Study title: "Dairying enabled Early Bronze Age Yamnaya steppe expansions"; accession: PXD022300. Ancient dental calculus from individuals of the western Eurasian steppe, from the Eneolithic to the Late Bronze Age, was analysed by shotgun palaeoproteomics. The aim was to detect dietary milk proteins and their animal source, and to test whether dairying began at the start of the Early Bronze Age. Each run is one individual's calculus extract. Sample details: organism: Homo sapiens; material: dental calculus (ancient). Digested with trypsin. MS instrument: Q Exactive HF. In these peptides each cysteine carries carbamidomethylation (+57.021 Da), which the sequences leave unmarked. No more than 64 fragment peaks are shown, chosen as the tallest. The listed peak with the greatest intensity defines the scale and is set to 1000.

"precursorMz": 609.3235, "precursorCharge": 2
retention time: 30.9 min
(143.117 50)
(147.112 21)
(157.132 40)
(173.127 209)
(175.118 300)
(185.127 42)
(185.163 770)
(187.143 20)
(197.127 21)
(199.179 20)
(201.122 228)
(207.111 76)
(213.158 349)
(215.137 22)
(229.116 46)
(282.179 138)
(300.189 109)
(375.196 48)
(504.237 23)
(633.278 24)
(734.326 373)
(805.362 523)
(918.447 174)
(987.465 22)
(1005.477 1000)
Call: LVSLATEQ[+0.9840]AER
Probability correct: 0.99
Modifications: deamidation on Q8
Elemental formula: C51H88N14O20
Monoisotopic mass: 1216.6299 Da
Precursor mass error: +2.1 ppm
Explained intensity: 94%
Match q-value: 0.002
Stretches of unproven order: L1-V2, A9-E10
Assignments: 157.132 (LA-CO internal); 173.127 (SL-CO internal); 175.118 (y1); 185.127 (LA internal); 185.163 (a2); 201.122 (SL internal); 213.158 (b2); 282.179 (b3-H2O); 300.189 (b3); 375.196 (y3); 504.237 (y4); 633.278 (y5); 734.326 (y6); 805.362 (y7); 918.447 (y8); 987.465 (y9-H2O); 1005.477 (y9)